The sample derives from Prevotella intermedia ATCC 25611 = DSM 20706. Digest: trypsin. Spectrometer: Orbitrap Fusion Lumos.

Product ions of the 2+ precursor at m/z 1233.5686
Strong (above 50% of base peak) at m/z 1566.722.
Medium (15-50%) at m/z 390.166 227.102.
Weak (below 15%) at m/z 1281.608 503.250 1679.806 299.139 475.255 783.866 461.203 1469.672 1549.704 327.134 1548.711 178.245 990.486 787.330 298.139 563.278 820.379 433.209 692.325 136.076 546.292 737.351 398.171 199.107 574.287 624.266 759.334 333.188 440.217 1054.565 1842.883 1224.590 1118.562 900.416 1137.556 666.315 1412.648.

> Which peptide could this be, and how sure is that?
YYAPEYIPGMGSFGIQETEASR
Assignment confidence: high, 99%

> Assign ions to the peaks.
- 333.188: y3
- 563.278: y5
- 692.325: y6
- 820.379: y7
- 990.486: y9
- 1137.556: y10
- 1224.590: y11
- 1281.608: y12
- 1412.648: y13
- 1469.672: y14
- 1566.722: y15
- 783.866: y15 2+
- 1679.806: y16
- 1842.883: y17
- 327.134: b2
- 398.171: b3
- 624.266: b5
- 787.330: b6
- 900.416: b7
- 1548.711: y15-H2O
- 1549.704: y15-NH3
- 299.139: a2
- 759.334: a6
- 199.107: int PE-CO
- 227.102: int PE
- 298.139: int APE
- 390.166: int PEY
- 461.203: int YAPE
- 503.250: int PEYI
- 136.076: Y immonium

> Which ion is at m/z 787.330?
Peak m/z 787.330 -> b6: the first 6 residues (YYAPEY), charge 1+.

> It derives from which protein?
Porin (CTM59_01745, A0A2M8TLR1), residues 710 to 731; it is shared, with other genes numbering 13.

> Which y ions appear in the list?
y3, y5, y6, y7, y9, y10, y11, y12, y13, y14, y15, y16 and y17.

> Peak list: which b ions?
b2, b3, b5, b6 and b7.